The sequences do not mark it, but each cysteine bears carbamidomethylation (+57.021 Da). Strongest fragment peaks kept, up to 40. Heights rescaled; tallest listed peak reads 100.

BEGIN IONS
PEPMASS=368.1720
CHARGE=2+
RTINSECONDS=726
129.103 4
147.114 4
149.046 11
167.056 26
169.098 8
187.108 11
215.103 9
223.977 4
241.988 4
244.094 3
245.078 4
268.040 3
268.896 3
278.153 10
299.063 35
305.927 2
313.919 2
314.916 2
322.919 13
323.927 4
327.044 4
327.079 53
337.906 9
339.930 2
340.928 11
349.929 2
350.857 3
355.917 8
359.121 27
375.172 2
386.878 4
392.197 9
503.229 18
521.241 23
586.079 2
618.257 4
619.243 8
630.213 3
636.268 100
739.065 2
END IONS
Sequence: VDENMK [confident]
Modified residues: none; Elemental formula: C29H50N8O12S; Theoretical neutral mass: 734.3269 Da; Precursor error: +3.5 ppm; Bond coverage: 5 of 5; Protein's organism: Homo sapiens; Neutral mass: 734.329 Da; Order not fixed by the main ion series: none
Annotation:
y(1)-H2O: 129.103
y(1): 147.114
a(2): 187.108
b(2): 215.103
int(EN): 244.094
int(DE): 245.078
y(2): 278.153
int(DEN): 359.121
y(3)-NH3: 375.172
y(3): 392.197
y(4)-H2O: 503.229
y(4): 521.241
y(5)-H2O: 618.257
y(5)-NH3: 619.243
y(5): 636.268

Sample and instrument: The sample derives from Homo sapiens. Digestion: trypsin. Fragmentation by HCD.